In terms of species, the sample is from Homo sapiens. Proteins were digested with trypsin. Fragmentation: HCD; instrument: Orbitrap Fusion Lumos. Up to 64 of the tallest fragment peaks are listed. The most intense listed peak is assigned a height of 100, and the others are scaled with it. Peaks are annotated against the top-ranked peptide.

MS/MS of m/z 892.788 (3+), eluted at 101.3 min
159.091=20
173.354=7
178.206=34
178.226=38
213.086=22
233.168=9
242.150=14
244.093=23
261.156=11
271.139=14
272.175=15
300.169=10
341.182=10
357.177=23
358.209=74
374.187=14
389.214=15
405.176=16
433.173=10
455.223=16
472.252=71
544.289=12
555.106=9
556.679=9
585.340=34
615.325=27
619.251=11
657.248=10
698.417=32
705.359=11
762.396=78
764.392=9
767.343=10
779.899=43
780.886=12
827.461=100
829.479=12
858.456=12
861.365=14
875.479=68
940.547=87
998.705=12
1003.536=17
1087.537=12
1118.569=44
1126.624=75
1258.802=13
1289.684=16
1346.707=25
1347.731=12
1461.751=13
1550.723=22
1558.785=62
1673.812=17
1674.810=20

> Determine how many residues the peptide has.
22 amino acid residues.

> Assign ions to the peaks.
261.16 y2 +NK
358.21 y3 +P
472.25 y4 +N
585.34 y5 +L
698.42 y6 +I
827.46 y7 +E
940.55 y8 +I
1126.62 y9 +W
1289.68 y10 +Y
1346.71 y11 +G
1461.75 y12 +D
1558.79 y13 +P
779.90 y13^2
1673.81 y14 +D
374.19 b2 +MK[GG]
544.29 b4 +GL
615.33 b5 +A
762.40 b6 +F
875.48 b7 +I
1003.54 b8 +Q
1118.57 b9 +D
1550.72 b13
341.18 y3-NH3
455.22 y4-NH3
858.46 b7-NH3
213.09 int(DP)
242.15 int(IQ)
244.09 int(QD)
272.18 int(WI-CO)
300.17 int(WI)
357.18 int(IQD)
433.17 int(PDGY)
619.25 int(PDGYW)
159.09 imm W
1674.81 y14 M+1

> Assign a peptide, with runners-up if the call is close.
MK[GG]GLAFIQDPDGYWIEILNPNK
Match probability: 0.99
Next best: -

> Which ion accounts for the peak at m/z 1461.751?
m/z 1461.751 represents y12, namely the last 12 residues (DGYWIEILNPNK), charge 1+.

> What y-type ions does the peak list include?
y2, y3, y4, y5, y6, y7, y8, y9, y10, y11, y12, y13 and y14.

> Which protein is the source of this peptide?
Lactoylglutathione lyase (GLO1, Q04760), residues 158 to 179.

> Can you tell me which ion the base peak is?
What appears at m/z 827.461 is y7, namely the last 7 residues (EILNPNK), charge 1+.